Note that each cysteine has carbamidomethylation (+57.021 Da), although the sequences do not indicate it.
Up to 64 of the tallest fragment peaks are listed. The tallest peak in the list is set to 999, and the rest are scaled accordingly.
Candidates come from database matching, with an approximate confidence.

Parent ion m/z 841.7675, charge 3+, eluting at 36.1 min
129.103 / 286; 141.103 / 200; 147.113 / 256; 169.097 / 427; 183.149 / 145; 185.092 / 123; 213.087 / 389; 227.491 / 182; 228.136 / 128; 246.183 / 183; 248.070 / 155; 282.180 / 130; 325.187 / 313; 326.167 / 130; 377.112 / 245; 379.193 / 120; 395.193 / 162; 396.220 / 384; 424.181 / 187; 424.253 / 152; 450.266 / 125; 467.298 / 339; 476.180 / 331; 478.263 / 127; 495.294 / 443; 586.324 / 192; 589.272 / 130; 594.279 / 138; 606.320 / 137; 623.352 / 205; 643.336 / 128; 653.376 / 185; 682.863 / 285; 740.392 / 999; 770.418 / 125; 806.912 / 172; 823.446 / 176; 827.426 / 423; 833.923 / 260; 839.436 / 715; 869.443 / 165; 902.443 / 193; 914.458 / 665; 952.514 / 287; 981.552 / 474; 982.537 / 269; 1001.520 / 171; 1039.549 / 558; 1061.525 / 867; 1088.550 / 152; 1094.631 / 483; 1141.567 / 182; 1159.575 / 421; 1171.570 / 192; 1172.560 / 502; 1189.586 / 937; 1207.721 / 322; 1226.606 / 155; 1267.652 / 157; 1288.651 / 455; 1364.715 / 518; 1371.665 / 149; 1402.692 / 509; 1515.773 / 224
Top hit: IKGGMDVSGGVSAPDISLGEGHVNVK (0.99)
Mods: none
Chemical formula: C107H179N31O37S
Mass error: +0.3 ppm
From protein: AHNAK nucleoprotein (AHNAK, A0A3Q1NE82)
Ions assigned: [(129.103, "y1-H2O"), (141.103, "b3-H2O^2"), (147.113, "y1"), (246.183, "y2"), (282.180, "b3-NH3"), (653.376, "y6"), (682.863, "y13^2"), (833.923, "b18-H2O^2"), (839.436, "y8"), (902.443, "b10"), (952.514, "y9"), (1001.520, "b11"), (1039.549, "y10"), (1088.550, "b12"), (1141.567, "y24^2"), (1159.575, "b13"), (1267.652, "y12"), (1364.715, "y13"), (1371.665, "b15")]

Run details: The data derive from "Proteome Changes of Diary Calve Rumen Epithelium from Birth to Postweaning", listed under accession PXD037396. Taxonomy: Bos taurus. Conditions of this sample: strain: Holstein; material: rumen epithelium. Proteins were digested with trypsin. Instrument: Q Exactive HF (fragmentation by HCD).